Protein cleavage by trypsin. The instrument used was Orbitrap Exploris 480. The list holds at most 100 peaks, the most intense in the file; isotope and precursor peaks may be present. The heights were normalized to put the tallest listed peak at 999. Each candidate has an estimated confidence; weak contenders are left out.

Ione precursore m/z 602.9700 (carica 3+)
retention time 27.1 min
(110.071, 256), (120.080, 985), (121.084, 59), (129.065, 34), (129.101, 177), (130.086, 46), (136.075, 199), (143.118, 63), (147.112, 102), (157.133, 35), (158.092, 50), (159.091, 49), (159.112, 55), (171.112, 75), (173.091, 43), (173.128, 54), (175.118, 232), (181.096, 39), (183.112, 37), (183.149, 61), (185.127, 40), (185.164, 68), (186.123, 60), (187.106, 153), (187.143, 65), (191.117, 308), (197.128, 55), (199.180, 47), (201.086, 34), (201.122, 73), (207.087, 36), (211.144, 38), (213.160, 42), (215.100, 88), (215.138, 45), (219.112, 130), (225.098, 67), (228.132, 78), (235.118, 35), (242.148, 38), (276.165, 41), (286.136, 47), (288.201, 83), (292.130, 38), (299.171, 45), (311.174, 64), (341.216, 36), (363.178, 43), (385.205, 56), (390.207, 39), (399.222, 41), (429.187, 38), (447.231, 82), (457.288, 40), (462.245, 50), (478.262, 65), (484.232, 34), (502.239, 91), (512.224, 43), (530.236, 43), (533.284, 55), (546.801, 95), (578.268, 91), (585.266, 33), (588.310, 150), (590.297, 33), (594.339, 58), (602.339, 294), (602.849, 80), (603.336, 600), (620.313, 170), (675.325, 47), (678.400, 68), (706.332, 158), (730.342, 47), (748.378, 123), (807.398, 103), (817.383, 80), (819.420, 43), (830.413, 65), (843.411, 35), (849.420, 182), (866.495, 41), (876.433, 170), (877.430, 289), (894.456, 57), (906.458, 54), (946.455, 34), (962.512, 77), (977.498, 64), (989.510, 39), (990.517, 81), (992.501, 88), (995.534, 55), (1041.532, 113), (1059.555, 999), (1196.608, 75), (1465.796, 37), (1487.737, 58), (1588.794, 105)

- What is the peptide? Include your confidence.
  1) FATGFSHPLTQSAVMGR (confidence 99%)

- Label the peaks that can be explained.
  110.07 [imm(H)]; 120.08 [imm(F)]; 121.08 [imm(F) iso1]; 143.12 [int(AV-28)]; 158.09 [y1-17]; 171.11 [int(AV)]; 173.09 [int(AT)]; 175.12 [y1]; 183.15 [int(PL-28)]; 187.14 [int(LT-28)]; 191.12 [a2]; 197.13 [int(LT-18)]; 207.09 [int(SH-18)]; 211.14 [int(PL)]; 215.14 [int(LT)]; 219.11 [b2]; 225.10 [int(SH)]; 235.12 [int(HP)]; 363.18 [y3]; 429.19 [int(GFSH)]; 462.25 [y4]; 533.28 [y5]; 590.30 [y11-17^2]; 620.31 [y6]; 748.38 [y7]; 830.41 [y16^2]; 849.42 [y8]; 962.51 [y9]; 1041.53 [y10-18]; 1059.56 [y10]; 1196.61 [y11]; 1487.74 [y14]; 1588.79 [y15]

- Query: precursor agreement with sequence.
  That is an error of -0.1 ppm, since the calculated m/z is 602.9700.

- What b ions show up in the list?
  b2.